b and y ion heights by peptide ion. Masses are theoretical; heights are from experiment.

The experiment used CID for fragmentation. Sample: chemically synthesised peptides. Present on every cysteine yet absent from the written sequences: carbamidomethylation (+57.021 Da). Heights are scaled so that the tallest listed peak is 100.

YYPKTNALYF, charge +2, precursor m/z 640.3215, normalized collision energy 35
327.134 29 b2
327.168 29 b5(2+)
329.150 18 y2
384.190 3 b6(2+)
419.708 1 b7(2+)
424.187 3 b3
442.234 3 y3
476.250 7 b8(2+)
477.258 31 y8(2+)
513.271 8 y4
552.282 5 b4
557.782 100 b9(2+)
558.790 7 y9(2+)
653.329 1 b5
728.361 2 y6
767.372 8 b6
838.409 4 b7
856.456 3 y7
951.493 36 b8
953.509 90 y8
1114.557 10 b9
1116.572 1 y9

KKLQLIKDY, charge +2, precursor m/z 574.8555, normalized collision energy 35
182.081 5 y1
257.197 4 b2
297.108 12 y2
306.216 1 b5(2+)
326.189 1 y5(2+)
362.758 2 b6(2+)
370.281 6 b3
390.219 1 y6(2+)
425.203 32 y3
426.805 19 b7(2+)
484.319 100 b8(2+)
498.340 4 b4
510.808 22 y8(2+)
538.287 10 y4
611.424 8 b5
651.371 7 y5
724.508 44 b6
779.430 7 y6
852.603 20 b7
892.514 19 y7
967.630 3 b8
1020.609 14 y8

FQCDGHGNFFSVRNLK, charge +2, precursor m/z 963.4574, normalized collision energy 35
276.134 4 b2
374.240 3 y3
436.165 4 b3
530.341 13 y4
532.206 1 b9(2+)
551.192 19 b4
591.325 3 y10(2+)
605.740 1 b10(2+)
608.213 2 b5
629.409 7 y5
659.854 6 y11(2+)
688.365 53 y12(2+)
698.791 7 b12(2+)
716.441 29 y6
745.272 30 b6
776.841 7 b13(2+)
802.294 10 b7
825.894 27 y14(2+)
833.863 20 b14(2+)
863.510 26 y7
889.923 4 y15(2+)
890.405 100 b15(2+)
916.337 13 b8
1010.578 15 y8
1063.405 17 b9
1124.621 11 y9
1181.643 51 y10
1210.474 21 b10
1297.505 5 b11
1318.702 13 y11
1375.723 72 y12
1396.574 10 b12
1490.750 6 y13
1552.675 6 b13
1650.781 7 y14
1666.718 1 b14
1778.839 1 y15
1779.802 1 b15

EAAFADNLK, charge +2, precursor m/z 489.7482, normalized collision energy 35
147.113 2 y1
201.087 2 b2
245.137 1 y4(2+)
260.197 5 y2
272.124 3 b3
354.190 12 y6(2+)
374.240 15 y3
389.708 18 y7(2+)
419.193 2 b4
425.227 1 y8(2+)
489.267 3 y4
490.230 1 b5
560.304 100 y5
605.257 1 b6
707.372 21 y6
719.299 1 b7
778.409 10 y7
832.384 1 b8
849.446 1 y8

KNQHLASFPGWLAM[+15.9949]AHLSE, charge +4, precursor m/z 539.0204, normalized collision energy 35
170.092 1 b4(3+)
207.787 1 b5(3+)
231.466 1 b6(3+)
235.092 4 y2
243.121 1 y4(2+)
243.145 1 b2
254.635 1 b4(2+)
260.477 1 b7(3+)
278.640 1 y5(2+)
309.500 1 b8(3+)
311.177 1 b5(2+)
341.851 1 b9(3+)
346.696 1 b6(2+)
348.177 4 y3
352.158 3 y6(2+)
360.858 1 b10(3+)
371.204 1 b3
387.676 21 y7(2+)
390.212 1 b7(2+)
422.884 63 b11(3+)
444.218 19 y8(2+)
463.746 6 b8(2+)
484.258 32 b13(3+)
485.235 23 y4
508.263 2 b4
512.272 4 b9(2+)
533.270 2 b14(3+)
556.273 11 y5
556.949 9 b15(3+)
565.769 1 y10(2+)
602.635 17 b16(3+)
614.295 1 y11(2+)
621.347 1 b5
633.823 100 b11(2+)
637.645 1 y17(3+)
640.330 11 b17(3+)
675.660 2 y18(3+)
690.365 39 b12(2+)
703.308 24 y6
725.883 11 b13(2+)
766.864 1 y14(2+)
774.345 45 y7
779.416 1 b7
799.401 2 b14(2+)
823.406 1 y15(2+)
887.429 7 y8
891.935 1 y16(2+)
903.449 1 b16(2+)
926.484 1 b8
955.965 1 y17(2+)
959.991 1 b17(2+)
1080.558 1 b10
1130.530 1 y10

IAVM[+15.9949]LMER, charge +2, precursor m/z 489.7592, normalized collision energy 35
175.119 5 y1
185.128 16 b2
284.197 7 b3
304.162 11 y2
348.164 2 y5(2+)
397.699 100 y6(2+)
431.232 12 b4
433.217 8 y7(2+)
435.202 19 y3
544.316 6 b5
548.286 20 y4
675.357 6 b6
695.321 38 y5
794.390 53 y6
804.399 5 b7
865.427 17 y7

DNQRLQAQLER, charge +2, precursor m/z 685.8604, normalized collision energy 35
230.077 1 b2
304.162 1 y2
358.136 1 b3
413.712 1 b7(2+)
417.246 2 y3
429.246 1 y7(2+)
477.741 1 b8(2+)
507.296 1 y8(2+)
514.237 2 b4
534.283 1 b9(2+)
545.304 2 y4
571.325 3 y9(2+)
616.341 5 y5
627.321 1 b5
628.347 100 y10(2+)
744.400 5 y6
755.379 3 b6
826.417 2 b7
857.484 7 y7
954.475 2 b8
1013.585 1 y8
1067.559 3 b9
1196.602 9 b10

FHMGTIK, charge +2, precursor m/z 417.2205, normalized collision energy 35
147.113 5 y1
237.102 1 b4(2+)
260.197 2 y2
275.157 1 y5(2+)
285.135 82 b2
343.686 71 y6(2+)
344.168 71 b6(2+)
361.245 1 y3
418.266 1 y4
473.197 1 b4
549.307 100 y5
574.244 2 b5
686.365 6 y6
687.328 12 b6

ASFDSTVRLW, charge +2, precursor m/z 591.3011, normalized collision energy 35
205.097 30 y1
306.145 2 b3
318.181 45 y2
381.219 1 y6(2+)
421.172 25 b4
432.714 10 b8(2+)
474.282 64 y3
489.256 8 b9(2+)
508.204 10 b5
512.267 60 y8(2+)
573.351 100 y4
609.251 5 b6
674.398 27 y5
708.320 11 b7
761.430 38 y6
864.421 72 b8
876.457 31 y7
977.505 79 b9
1023.526 10 y8
1110.558 1 y9